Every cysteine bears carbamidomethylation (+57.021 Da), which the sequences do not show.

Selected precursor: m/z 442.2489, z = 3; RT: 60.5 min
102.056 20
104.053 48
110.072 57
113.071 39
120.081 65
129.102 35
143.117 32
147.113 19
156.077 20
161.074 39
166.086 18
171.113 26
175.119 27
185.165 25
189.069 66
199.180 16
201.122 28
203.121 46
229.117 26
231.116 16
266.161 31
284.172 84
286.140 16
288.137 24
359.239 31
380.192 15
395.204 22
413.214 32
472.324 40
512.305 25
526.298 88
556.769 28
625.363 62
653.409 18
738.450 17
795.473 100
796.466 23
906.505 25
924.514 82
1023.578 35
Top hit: LGMVEGLVLEHK
Probability correct: 99%
PTMs: none | Calculated mass: 1323.7221 Da | Error: +2.1 ppm | Explained intensity: 74% | Cleavages seen: 10 of 11 | Protein: GTPase IMAP family member 1 (GIMAP1, Q8WWP7) | Order taken from the database: L1-G2
Assignments: 147.113 = y1 | 284.172 = y2 | 413.214 = y3 | 526.298 = y4 | 625.363 = y5 | 738.450 = y6 | 795.473 = y7 | 924.514 = y8 | 1023.578 = y9 | 171.113 = b2 | 129.102 = y1-H2O | 266.161 = y2-H2O | 395.204 = y3-H2O | 906.505 = y8-H2O | 143.117 = a2 | 161.074 = internal-GM-CO | 189.069 = internal-GM | 201.122 = internal-VE-CO | 203.121 = internal-MV-CO | 229.117 = internal-VE | 231.116 = internal-MV | 286.140 = internal-VEG | 288.137 = internal-GMV | 380.192 = internal-LEH | 102.056 = Imm-E | 104.053 = Imm-M | 110.072 = Imm-H

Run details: The sample is from Homo sapiens. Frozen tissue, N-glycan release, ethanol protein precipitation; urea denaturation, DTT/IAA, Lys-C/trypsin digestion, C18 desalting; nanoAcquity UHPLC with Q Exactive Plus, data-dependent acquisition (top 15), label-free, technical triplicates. The sample: material: lung tissue; clinical group: lung adenocarcinoma tumor; method: nanoLC-MS/MS, Q Exactive Plus, data-dependent, label-free. Spectra were acquired by HCD fragmentation.